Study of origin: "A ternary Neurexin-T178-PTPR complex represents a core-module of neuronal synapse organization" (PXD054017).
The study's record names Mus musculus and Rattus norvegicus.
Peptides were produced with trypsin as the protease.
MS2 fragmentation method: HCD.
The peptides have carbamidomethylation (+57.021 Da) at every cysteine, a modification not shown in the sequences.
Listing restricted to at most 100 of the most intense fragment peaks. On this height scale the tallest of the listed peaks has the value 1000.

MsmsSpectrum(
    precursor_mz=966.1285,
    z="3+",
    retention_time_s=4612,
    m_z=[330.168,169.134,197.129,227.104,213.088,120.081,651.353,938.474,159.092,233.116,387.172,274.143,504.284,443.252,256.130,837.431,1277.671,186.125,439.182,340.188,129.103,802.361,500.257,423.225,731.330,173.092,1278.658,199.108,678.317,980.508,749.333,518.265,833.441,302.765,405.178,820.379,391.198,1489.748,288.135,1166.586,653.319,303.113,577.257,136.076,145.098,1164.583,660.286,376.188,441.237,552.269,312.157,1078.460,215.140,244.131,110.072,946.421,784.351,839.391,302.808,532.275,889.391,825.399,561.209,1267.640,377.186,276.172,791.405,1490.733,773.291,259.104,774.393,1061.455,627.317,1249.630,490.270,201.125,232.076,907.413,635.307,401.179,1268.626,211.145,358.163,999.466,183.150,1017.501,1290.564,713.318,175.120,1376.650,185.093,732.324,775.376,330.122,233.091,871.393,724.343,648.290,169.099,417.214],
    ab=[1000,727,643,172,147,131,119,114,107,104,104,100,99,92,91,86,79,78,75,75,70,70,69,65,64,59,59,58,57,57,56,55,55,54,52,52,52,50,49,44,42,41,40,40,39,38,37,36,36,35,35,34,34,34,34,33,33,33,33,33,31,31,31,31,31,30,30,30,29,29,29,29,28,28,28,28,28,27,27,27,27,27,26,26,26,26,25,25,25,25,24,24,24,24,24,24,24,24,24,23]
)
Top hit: TATMLCAASGNPDPEITWFKDFLPVD
Certainty: 0.99
Formula: C130H194N30O41S2
Monoisotopic mass: 2895.3459 Da
Precursor mass error: +6.1 ppm
Matched intensity: 47%
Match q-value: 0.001
Observed mass: 2895.364 Da
Termini: one end was not made by the enzyme
Identified fragments: 120.081 is F immonium; 145.098 is a2; 159.092 is W immonium; 173.092 is b2; 233.116 is y2; 256.130 is b3-H2O; 259.104 is internal SGN; 274.143 is b3; 303.113 is internal CAA; 312.157 is y3-H2O; 330.168 is y3; 340.188 is internal PEI; 376.188 is internal DFL; 377.186 is a4; 387.172 is b4-H2O; 391.198 is internal FKD; 405.178 is b4; 417.214 is internal ATML; 439.182 is internal PDPE; 441.237 is internal PEIT; 443.252 is y4; 490.270 is a5; 500.257 is b5-H2O; 504.284 is internal KDFL; 518.265 is b5; 552.269 is internal PDPEI; 627.317 is internal PEITW; 653.319 is internal PDPEIT; 660.286 is b6-H2O; 731.330 is b7-H2O; 749.333 is b7; 802.361 is b8-H2O; 820.379 is b8; 833.441 is y7; 889.391 is b9-H2O; 907.413 is b9; 946.421 is b10-H2O; 980.508 is y8; 1061.455 is b11-NH3; 1078.460 is b11; 1166.586 is y9; 1249.630 is y10-H2O; 1267.640 is y10; 1290.564 is b13